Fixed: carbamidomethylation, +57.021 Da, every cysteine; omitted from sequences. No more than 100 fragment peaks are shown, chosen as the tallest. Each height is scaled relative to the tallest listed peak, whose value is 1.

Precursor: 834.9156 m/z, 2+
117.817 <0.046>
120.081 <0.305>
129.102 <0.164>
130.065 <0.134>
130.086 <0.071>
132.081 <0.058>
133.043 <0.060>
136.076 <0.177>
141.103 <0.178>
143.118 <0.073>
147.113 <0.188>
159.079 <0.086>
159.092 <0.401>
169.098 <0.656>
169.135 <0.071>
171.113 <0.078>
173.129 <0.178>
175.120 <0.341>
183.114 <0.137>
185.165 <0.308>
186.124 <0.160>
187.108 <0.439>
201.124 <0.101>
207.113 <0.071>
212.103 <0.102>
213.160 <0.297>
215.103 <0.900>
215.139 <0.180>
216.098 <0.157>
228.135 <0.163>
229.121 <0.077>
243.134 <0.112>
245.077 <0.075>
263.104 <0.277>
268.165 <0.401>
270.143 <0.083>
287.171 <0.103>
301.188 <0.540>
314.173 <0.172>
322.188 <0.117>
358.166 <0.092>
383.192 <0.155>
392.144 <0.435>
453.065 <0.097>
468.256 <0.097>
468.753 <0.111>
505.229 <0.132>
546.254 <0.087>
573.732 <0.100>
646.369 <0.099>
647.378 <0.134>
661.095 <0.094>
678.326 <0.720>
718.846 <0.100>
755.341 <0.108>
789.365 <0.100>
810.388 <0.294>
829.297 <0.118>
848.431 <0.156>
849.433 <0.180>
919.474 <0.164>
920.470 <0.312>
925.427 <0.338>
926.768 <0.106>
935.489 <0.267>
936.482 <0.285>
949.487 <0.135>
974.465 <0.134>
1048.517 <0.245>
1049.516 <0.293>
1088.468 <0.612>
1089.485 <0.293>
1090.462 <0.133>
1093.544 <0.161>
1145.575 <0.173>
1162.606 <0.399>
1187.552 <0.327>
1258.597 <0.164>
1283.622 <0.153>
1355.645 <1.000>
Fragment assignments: {"175.12": "y1+", "322.19": "y2+", "810.39": "y6+", "925.43": "y7+", "1187.55": "y9+", "1258.60": "y10+", "1355.65": "y11+", "678.33": "y11++", "215.10": "b2+", "314.17": "b3+", "718.85": "y12-H2O++", "187.11": "a2+", "268.17": "internal VPA", "546.25": "internal PAVYD", "120.08": "imm F", "133.04": "imm C(cam)", "136.08": "imm Y"}
Plausible peptides: {"DVVPAVYDCTLNFR": "very strong"}
Elemental formula: C74H113N19O23S
Calculated mass: 1667.7977 Da
Explained intensity: 34%
Cleavages seen: 8 of 13
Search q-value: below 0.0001
Protein match: 1-acyl-sn-glycerol-3-phosphate acyltransferase delta (Agpat4, Q8K4X7)
Position in protein: 220-233
Neutral mass: 1667.817 Da
Stretches of unproven order: D1-V2, V6-Y7, C9-N12
Probable second peptide in the scan: FDEILEASDGIMVAR, charge 2, m/z 833.41; its peaks: b2+ 263.10, b3+ 392.14, b4+ 505.23, y6+ 646.37, y8+ 848.43, y9+ 919.47, y10+ 1048.52

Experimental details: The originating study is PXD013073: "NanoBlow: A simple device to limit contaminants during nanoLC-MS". The sample comes from Mus musculus. Conditions of this sample: material: brain tryptic digest; dose: 100 ng peptide injected. Proteolysis: trypsin. Acquired on Q Exactive with HCD.